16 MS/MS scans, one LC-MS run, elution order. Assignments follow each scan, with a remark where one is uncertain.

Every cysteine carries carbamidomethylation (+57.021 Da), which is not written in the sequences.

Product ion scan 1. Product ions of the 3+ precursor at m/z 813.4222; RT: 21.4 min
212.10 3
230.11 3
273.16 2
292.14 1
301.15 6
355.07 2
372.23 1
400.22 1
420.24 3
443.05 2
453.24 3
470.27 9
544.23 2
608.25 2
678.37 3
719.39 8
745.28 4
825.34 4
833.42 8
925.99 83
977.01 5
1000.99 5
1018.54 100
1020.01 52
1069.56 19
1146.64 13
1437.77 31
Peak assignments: 470.27: y4; 678.37: y6; 1018.54: y10; 1146.64: y11; 1437.77: y14; 719.39: y14 2+; 925.99: y19 2+; 1020.01: y21 2+; 1069.56: y22 2+; 230.11: b3; 301.15: b4; 400.22: b5; 453.24: y4-NH3; 833.42: y8-NH3; 212.10: b3-H2O; 273.16: a4; 372.23: a5; 420.24: int(PGHK)
Best candidate: ATGAVSTPAASSPGHKPAATHAPPTR (90%)
Neutral mass: 2437.245 Da

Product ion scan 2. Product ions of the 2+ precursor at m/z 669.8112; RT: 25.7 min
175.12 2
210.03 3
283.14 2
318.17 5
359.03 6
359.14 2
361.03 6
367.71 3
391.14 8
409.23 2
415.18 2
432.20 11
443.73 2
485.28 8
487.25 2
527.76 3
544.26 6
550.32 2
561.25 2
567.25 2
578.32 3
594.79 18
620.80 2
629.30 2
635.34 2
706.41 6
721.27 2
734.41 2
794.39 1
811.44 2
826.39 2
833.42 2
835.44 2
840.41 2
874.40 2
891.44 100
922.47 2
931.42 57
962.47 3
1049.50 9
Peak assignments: 175.12: y1; 567.25: y5; 794.39: y8; 891.44: y9; 962.47: y10; 1049.50: y11; 874.40: y9-NH3; 359.14: b4-H2O
Best candidate: AAM[Oxidation]SAPGAVAGM[Dioxidation]TR (40%)
Neutral mass: 1337.608 Da

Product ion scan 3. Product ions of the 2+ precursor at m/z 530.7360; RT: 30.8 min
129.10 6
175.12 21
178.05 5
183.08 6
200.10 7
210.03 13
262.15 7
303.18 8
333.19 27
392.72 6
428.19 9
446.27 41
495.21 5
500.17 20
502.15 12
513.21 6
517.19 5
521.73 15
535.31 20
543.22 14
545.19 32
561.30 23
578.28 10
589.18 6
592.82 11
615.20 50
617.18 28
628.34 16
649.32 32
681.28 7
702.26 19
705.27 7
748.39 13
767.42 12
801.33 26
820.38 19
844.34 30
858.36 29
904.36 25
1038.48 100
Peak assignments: 175.12: y1; 262.15: y2; 333.19: y3; 446.27: y4; 561.30: y5; 200.10: b2; 500.17: b4; 615.20: b5; 681.28: y6-NH3; 844.34: y7-NH3; 183.08: b2-NH3; 521.73: precursor-H2O 2+
Best candidate: AQYDDIASR + a sodium ion in place of a proton (+21.982 Da) (site open) (90%)
Neutral mass: 1059.457 Da

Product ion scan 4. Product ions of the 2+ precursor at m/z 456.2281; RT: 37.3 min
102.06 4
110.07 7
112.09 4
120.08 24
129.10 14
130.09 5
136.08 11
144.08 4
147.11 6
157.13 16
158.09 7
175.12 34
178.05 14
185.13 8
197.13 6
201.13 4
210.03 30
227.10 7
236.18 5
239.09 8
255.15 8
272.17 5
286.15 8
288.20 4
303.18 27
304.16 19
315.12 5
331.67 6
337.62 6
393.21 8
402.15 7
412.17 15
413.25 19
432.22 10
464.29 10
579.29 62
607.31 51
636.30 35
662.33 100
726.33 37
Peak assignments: 175.12: y1; 303.18: y2; 432.22: y3; 579.29: y4; 726.33: y5; 185.13: b2; 158.09: y1-NH3; 286.15: y2-NH3; 662.33: y5-CH4SO; 157.13: a2; 102.06: imm(E); 112.09: imm(R-NH3); 120.08: imm(F)
Best candidate: ALM[Oxidation]FEQR picked at isotope +1 (99%)
Neutral mass: 910.442 Da (M+1 peak)

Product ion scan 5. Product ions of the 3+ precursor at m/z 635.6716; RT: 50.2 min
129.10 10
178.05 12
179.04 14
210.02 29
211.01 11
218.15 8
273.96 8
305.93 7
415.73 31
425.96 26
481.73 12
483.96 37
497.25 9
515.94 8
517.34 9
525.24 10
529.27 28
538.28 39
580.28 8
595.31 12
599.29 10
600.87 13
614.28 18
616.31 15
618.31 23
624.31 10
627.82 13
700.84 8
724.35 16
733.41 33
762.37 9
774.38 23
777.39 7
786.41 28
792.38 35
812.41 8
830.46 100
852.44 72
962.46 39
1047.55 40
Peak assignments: no ion series assigned
Best candidate: unidentified
Neutral mass: 1903.993 Da

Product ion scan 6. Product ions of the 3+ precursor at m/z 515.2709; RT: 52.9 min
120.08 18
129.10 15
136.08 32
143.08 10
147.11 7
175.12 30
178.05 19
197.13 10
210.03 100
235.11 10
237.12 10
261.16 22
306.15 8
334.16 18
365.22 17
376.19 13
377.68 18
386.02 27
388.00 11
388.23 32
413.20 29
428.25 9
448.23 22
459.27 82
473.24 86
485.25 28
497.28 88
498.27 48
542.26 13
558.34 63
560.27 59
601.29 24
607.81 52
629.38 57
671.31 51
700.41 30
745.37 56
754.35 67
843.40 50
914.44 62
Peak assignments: 175.12: y1; 388.23: y4; 459.27: y5; 558.34: y6; 629.38: y7; 700.41: y8; 485.25: b4; 671.31: b6; 843.40: b8; 914.44: b9; 754.35: b7-H2O; 377.68: b7-H2O 2+; 413.20: b8-H2O 2+; 143.08: int(AA)
Best candidate: RNVDADTAAAVAAAAR picked at isotope +1 (99%)
Neutral mass: 1542.791 Da (M+1 peak)

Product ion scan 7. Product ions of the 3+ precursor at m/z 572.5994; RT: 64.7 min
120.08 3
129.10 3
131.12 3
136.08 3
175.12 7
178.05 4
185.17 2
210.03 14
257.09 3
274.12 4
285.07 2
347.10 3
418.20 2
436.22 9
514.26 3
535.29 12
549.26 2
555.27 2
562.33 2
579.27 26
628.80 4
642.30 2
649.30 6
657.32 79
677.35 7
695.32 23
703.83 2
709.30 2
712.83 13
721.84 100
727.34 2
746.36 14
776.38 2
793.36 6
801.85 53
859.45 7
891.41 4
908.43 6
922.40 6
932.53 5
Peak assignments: no ion series assigned
Best candidate: no reliable match
Neutral mass: 1714.776 Da

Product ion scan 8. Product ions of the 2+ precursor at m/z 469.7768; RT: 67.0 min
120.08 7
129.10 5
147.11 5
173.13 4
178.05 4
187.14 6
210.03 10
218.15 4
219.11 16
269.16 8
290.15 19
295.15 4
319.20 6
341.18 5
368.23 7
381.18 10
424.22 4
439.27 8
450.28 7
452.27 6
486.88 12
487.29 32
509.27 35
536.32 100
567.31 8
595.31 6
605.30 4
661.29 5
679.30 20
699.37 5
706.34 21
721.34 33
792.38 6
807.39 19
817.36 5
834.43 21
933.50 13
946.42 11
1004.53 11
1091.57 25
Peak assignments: 147.11: y1; 218.15: y2; 129.10: y1-H2O
Best candidate: RRHAGAAAK picked at isotope +1 (25%); else [Delta:H(2)C(2)]-GGVKPAAGAGK (5%)
Different peptides fit this precursor.
Neutral mass: 937.539 Da (M+1 peak)

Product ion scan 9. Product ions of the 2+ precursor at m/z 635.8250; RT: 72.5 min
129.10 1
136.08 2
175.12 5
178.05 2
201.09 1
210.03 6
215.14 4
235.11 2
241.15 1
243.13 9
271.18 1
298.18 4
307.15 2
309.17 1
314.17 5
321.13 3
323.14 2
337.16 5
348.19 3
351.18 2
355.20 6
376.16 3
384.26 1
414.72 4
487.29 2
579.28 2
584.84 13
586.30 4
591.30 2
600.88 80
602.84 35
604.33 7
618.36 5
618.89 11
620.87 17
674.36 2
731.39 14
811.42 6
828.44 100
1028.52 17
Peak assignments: 175.12: y1; 674.36: y5; 731.39: y6; 828.44: y7; 414.72: y7 2+; 1028.52: y9; 579.28: y10 2+; 243.13: b2; 314.17: b3; 376.16: y2-NH3; 586.30: y4-NH3; 215.14: a2; 201.09: int(EA)
Best candidate: LEAEPGAPLW[Dioxidation]R (90%)
Neutral mass: 1269.635 Da

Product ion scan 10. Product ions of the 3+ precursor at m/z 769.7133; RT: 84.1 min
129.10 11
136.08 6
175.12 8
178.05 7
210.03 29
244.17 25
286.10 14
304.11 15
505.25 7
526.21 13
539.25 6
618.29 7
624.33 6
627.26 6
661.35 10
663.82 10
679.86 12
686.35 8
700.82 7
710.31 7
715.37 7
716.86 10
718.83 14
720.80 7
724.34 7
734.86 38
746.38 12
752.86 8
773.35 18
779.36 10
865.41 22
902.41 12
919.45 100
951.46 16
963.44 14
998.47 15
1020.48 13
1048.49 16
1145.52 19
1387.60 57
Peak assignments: 244.17: y2; 746.38: y6; 998.47: y8; 865.41: y15 2+; 951.46: y17 2+; 304.11: b3; 129.10: y1-H2O; 286.10: b3-H2O
Best candidate: STDVTAVVEEGAFHDLHHDPK picked at isotope +3 (90%)
Neutral mass: 2306.118 Da (M+3 peak)

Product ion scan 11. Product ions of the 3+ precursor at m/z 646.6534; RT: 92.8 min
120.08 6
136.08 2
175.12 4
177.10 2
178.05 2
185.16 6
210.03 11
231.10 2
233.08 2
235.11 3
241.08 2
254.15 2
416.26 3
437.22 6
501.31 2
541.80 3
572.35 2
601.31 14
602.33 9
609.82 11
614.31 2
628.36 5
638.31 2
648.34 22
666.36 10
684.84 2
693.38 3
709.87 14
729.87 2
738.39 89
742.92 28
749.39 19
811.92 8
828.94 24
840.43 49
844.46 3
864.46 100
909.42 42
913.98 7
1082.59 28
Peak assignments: 175.12: y1; 501.31: y4; 572.35: y5; 844.46: y8; 609.82: y10 2+; 666.36: y11 2+; 709.87: y12 2+; 738.39: y13 2+; 811.92: y14 2+; 840.43: y15 2+; 601.31: y10-NH3 2+; 729.87: y13-NH3 2+; 241.08: b2-H2O; 231.10: a2; 120.08: imm(F)
Best candidate: EEGFGSLW[Dioxidation]RGNTANVIR (85%)
Neutral mass: 1936.938 Da

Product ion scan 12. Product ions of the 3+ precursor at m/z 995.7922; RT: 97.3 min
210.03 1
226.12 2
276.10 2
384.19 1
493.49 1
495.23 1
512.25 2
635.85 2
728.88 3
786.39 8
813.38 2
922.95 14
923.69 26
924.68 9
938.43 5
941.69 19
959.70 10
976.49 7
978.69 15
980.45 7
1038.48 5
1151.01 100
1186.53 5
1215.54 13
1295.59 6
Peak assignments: 635.85: y13 2+; 728.88: y15 2+; 786.39: y16 2+; 922.95: y19 2+; 980.45: y20 2+; 1151.01: y23 2+; 1186.53: y24 2+; 226.12: int(PQ); 384.19: int(TPQG); 512.25: int(PQGTGA)
Best candidate: ATPQGTGAPEDDTGDDADLAAAAAAAEREAR picked at isotope +1 (60%)
Neutral mass: 2984.355 Da (M+1 peak)

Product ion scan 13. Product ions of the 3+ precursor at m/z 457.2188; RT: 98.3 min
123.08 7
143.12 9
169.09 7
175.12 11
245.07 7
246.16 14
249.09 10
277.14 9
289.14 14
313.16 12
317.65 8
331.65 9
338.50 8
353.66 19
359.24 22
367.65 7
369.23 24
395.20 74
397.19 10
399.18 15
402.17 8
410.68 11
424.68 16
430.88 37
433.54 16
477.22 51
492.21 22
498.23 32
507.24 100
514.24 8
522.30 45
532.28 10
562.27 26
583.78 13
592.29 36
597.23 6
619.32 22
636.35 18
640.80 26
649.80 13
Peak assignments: 175.12: y1; 246.16: y2; 359.24: y3; 522.30: y4; 636.35: y5; 402.17: y6 2+; 507.24: y8 2+; 592.29: y10 2+; 395.20: y10 3+; 649.80: y11 2+; 433.54: y11 3+; 619.32: y5-NH3; 498.23: y8-H2O 2+; 583.78: y10-NH3 2+; 640.80: y11-H2O 2+
Best candidate: ADGIPIENYIAR + a calcium ion in place of two protons (+37.947 Da) (site open) (90%)
Neutral mass: 1368.635 Da

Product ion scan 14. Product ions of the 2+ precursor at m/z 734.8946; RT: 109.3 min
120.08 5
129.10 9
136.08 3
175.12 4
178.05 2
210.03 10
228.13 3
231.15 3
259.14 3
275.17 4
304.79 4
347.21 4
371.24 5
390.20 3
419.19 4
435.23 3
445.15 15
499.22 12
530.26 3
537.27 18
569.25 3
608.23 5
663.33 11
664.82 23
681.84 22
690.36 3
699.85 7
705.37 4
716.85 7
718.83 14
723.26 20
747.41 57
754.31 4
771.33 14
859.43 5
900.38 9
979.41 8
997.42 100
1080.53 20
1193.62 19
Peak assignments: 537.27: y4; 747.41: y6; 1080.53: y9; 1193.62: y10; 129.10: y1-H2O; 419.19: y3-NH3; 859.43: y7-NH3; 259.14: b2-NH3; 371.24: b3-H2O; 705.37: b6-NH3; 530.26: int(PITW[Dioxidation]); 120.08: imm(F)
Best candidate: KFLGFEPITW[Dioxidation]AK (40%)
Neutral mass: 1467.775 Da

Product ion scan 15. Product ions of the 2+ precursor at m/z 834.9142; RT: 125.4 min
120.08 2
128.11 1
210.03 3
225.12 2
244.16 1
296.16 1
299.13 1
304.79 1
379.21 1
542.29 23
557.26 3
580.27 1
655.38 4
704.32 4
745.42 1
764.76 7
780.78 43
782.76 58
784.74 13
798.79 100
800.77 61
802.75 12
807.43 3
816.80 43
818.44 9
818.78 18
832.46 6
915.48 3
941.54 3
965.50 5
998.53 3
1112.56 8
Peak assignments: 244.16: y2; 542.29: y5; 655.38: y6; 818.44: y7; 965.50: y8; 1112.56: y9; 557.26: b6; 704.32: b7; 225.12: b2-H2O; 296.16: b3-H2O; 128.11: a1; 120.08: imm(F)
Best candidate: [Acetyl]-LSAGGEFFYLPSNPK (40%)
Neutral mass: 1667.814 Da

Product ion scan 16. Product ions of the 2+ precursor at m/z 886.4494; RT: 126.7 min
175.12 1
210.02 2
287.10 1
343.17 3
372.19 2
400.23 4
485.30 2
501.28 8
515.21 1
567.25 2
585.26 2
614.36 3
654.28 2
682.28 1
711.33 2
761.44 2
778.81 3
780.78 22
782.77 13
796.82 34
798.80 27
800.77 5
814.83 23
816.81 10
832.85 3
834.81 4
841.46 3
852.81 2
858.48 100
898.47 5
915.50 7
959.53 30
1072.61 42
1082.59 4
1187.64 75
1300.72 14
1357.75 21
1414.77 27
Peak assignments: 175.12: y1; 400.23: y4; 501.28: y5; 614.36: y6; 858.48: y8; 959.53: y9; 1072.61: y10; 1187.64: y11; 1300.72: y12; 1357.75: y13; 1414.77: y14; 585.26: b8; 841.46: y8-NH3; 567.25: b8-H2O; 682.28: b9-H2O; 287.10: int(N[Deamidated]GGG)
Best candidate: GGAN[Deamidated]GGGLDLTPFLTGPAR (90%)
Neutral mass: 1770.884 Da

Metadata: Material from Chlamydomonas reinhardtii was analysed. Lipid droplets were isolated from nitrogen-starved Chlamydomonas reinhardtii wild type and two abhd1 insertional knockout mutants. Label-free proteomics compares the LD protein composition between the mutants and wild type, with three replicates each. Sample details: material: isolated lipid droplets; treatment: nitrogen starvation; genotype: abhd1-1 knockout. The protein sample was treated with trypsin for digestion. Measurements were performed with Q Exactive HF as the instrument.